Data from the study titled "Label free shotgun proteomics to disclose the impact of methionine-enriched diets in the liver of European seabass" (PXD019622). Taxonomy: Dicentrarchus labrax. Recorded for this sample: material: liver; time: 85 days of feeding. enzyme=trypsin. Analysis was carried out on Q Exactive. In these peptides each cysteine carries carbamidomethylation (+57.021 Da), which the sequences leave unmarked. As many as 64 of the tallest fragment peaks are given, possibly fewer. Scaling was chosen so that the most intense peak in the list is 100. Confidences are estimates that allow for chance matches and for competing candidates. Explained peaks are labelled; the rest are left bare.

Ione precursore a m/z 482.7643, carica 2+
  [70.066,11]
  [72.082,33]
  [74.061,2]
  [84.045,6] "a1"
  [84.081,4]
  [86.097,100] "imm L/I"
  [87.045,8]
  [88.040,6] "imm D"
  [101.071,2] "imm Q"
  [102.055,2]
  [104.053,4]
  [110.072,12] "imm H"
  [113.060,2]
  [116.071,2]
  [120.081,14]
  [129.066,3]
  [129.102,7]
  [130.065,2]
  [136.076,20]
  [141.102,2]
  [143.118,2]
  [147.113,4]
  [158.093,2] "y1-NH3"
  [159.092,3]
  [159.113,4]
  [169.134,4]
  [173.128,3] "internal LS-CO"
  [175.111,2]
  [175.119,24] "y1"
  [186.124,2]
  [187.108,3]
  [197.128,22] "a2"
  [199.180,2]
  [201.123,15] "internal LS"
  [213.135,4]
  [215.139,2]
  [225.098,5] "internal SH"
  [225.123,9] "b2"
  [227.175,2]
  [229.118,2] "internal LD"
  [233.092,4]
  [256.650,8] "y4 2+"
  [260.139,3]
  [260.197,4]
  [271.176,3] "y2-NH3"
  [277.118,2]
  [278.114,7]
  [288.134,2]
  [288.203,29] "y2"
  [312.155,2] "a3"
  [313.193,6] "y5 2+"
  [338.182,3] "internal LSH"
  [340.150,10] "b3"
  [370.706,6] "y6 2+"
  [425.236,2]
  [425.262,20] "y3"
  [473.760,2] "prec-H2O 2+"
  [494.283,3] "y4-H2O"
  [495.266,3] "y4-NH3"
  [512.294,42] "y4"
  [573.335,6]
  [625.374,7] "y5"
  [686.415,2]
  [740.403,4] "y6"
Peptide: (-17.03)-QLDLSHLR
How sure: 0.99
Mods: cyclisation to pyroglutamate on the N-terminus
Calculated mass: 963.5138 Da
Mass error: +0.3 ppm
Share of listed intensity explained: 66%
Backbone bonds with an ion: 6 of 7
From protein: ATP-binding cassette sub-family E member 1 (abce1, A0A8C4DTH6)
Position in protein: 203-210
Observed mass: 963.514 Da
Order not fixed by the main ion series: Q1-L2